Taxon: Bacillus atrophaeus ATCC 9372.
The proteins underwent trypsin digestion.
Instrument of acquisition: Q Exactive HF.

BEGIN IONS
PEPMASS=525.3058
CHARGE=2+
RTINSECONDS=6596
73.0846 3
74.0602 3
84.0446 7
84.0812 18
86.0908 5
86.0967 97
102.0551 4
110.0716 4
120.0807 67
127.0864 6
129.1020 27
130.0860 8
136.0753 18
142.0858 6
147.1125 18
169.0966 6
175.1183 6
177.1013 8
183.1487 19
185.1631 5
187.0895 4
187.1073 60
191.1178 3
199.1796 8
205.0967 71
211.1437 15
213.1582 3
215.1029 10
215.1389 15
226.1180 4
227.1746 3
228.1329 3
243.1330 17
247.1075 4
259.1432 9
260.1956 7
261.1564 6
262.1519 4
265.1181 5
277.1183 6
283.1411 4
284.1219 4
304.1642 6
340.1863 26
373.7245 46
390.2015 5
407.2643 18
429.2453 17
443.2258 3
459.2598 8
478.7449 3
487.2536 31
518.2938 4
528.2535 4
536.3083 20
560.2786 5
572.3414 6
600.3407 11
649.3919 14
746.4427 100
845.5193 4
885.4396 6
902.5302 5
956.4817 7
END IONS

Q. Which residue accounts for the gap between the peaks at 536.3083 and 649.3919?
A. The gap equals 113.0836 and corresponds to leucine or isoleucine (L/I), which has a residue mass of 113.0841.

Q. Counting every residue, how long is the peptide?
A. 9 residues.

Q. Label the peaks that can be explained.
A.
m/z 84.04: imm. E-H2O
m/z 84.08: imm. K-NH3
m/z 86.10: imm. L/I
m/z 102.06: imm. E
m/z 120.08: imm. F
m/z 129.10: y1-H2O
m/z 130.09: y1-NH3
m/z 147.11: y1
m/z 177.10: a2
m/z 183.15: int. PI-CO
m/z 187.09: b2-H2O
m/z 205.10: b2
m/z 211.14: int. PI
m/z 215.14: int. IE-CO
m/z 243.13: int. IE
m/z 260.20: y2
m/z 277.12: int. EF
m/z 304.16: b3
m/z 340.19: int. PIE
m/z 373.72: y6 2+
m/z 390.20: int. IEF
m/z 407.26: y3
m/z 487.25: int. PIEF
m/z 518.29: y4-H2O
m/z 536.31: y4
m/z 600.34: int. PIEFL
m/z 649.39: y5
m/z 746.44: y6
m/z 845.52: y7
m/z 902.53: y8

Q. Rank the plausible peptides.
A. FGVPIEFLK 99%

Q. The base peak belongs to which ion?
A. m/z 746.4427 is due to y6, that is, the last 6 residues (PIEFLK), charge 1+.

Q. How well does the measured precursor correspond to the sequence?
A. Calculated m/z: 525.3051; error: +1.3 ppm.

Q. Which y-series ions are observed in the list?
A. y1, y2, y3, y4, y5, y6, y7 and y8.